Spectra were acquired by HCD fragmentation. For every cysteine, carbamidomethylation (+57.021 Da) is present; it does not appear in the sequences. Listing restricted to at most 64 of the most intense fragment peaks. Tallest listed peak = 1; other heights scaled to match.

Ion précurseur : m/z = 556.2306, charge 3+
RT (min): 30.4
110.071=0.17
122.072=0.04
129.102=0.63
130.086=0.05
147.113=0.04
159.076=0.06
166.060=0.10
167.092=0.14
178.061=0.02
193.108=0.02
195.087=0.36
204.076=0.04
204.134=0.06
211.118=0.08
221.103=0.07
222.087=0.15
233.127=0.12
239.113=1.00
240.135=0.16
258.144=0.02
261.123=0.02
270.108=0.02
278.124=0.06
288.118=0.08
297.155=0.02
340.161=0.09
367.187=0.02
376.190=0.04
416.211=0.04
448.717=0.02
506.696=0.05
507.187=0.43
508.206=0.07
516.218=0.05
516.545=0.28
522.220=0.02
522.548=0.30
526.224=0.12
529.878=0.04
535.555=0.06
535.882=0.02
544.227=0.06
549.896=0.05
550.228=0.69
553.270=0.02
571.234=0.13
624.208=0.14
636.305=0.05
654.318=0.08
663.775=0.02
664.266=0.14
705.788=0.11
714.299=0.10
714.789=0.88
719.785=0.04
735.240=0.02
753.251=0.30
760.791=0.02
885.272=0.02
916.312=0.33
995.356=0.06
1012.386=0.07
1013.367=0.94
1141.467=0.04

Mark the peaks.
y5 624.21
y6 +E 753.25
y7 +Y 916.31
y8 +P 1013.37
y9 +K 1141.47
y9 2+ 571.23
y11 2+ +GE 664.27
y12 2+ +T 714.79
y13 3+ +H 522.55
b2 +TH 239.11
b3 +T 340.16
b5 +GE 526.22
b6 +K 654.32
b7 2+ +P 376.19
y6-H2O 735.24
y8-H2O 995.36
y12-H2O 2+ 705.79
b2-H2O 221.10
b6-H2O 636.31
b7-H2O 2+ 367.19
b8-H2O 2+ 448.72
a2 211.12
prec-H2O 3+ 550.23
internal TG 159.08
internal PY-CO 233.13
internal EK-H2O 240.14
internal EK 258.14
internal PY 261.12
internal TGE-H2O 270.11
internal TGE 288.12
internal TGEK 416.21
imm H 110.07

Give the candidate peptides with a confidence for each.
1) THTGEKPYECN(+0.98)LCG - 95%